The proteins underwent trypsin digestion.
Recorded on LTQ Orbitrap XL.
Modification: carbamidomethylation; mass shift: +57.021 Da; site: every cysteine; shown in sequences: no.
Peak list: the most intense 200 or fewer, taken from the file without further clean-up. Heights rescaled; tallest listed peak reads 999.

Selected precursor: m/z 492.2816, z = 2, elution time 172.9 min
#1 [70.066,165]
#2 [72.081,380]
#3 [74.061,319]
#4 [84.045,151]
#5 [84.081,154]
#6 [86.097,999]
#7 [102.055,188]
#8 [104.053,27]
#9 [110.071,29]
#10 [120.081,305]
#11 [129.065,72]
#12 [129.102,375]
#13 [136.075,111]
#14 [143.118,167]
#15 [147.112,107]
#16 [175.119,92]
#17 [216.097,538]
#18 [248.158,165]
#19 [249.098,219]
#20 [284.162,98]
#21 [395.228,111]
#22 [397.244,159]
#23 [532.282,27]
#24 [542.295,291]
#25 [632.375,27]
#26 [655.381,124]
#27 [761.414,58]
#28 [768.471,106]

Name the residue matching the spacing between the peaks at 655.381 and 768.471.
The separation is 113.090, consistent with leucine or isoleucine (L/I) at residue mass 113.084.

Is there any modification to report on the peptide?
No modifications to list.

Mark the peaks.
y1 +K = 147.112 | y2 +T = 248.158 | y3 +F = 395.228 | y4 +F = 542.295 | y5 +L = 655.381 | y6 +L = 768.471 | b2 +TN = 216.097 | y1-H2O = 129.102 | a1 = 74.061 | immonium K-NH3 = 84.081 | immonium L/I = 86.097 | immonium F = 120.081

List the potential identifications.
1) TNLLFFTK, probability 99%

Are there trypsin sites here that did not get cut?
No site was missed.